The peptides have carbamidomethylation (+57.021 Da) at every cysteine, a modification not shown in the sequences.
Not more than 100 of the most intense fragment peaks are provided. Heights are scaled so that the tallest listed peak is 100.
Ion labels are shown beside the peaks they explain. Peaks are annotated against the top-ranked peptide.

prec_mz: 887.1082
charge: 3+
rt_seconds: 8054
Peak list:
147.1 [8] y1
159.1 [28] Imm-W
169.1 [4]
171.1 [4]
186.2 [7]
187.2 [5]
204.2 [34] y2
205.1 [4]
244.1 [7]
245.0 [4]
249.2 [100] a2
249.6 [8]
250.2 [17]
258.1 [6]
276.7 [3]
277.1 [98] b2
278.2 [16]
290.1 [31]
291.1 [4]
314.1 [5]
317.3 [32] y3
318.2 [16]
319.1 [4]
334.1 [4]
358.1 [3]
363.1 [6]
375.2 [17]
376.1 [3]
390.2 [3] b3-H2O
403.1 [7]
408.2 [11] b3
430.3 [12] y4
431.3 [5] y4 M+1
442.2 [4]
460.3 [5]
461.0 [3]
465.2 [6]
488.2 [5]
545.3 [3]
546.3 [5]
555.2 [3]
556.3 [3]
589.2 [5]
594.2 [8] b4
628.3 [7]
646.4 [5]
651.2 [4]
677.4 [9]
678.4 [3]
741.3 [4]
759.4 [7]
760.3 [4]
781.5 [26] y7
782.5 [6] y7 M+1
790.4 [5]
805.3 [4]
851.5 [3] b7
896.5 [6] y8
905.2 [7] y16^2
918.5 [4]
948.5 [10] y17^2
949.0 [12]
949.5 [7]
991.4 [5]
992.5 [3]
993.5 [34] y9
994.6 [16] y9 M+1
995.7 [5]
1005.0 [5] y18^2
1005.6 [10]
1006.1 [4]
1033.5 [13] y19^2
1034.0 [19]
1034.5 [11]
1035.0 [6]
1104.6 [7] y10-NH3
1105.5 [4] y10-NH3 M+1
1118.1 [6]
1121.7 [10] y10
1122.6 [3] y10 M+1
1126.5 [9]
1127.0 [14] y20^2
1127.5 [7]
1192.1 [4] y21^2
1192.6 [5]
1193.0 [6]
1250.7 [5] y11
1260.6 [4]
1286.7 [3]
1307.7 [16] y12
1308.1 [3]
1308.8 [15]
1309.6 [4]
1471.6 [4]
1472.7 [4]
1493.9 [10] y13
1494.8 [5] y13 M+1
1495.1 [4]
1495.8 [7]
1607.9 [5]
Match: YLMWGLSSDLWGEKPN(deam)TSYIIGK (prob. 0.95)
PTMs: deamidation on N16 | Formula: C124H183N27O36S | Explained intensity: 55% | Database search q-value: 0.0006 | Protein match: Complement C3 (C3, P01027) | Organism: Mus musculus | Observed mass: 2658.303 Da

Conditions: The specimen is from Mus musculus. The proteins had been digested by trypsin. Fragment masses are of low resolution, good to about 0.5 m/z.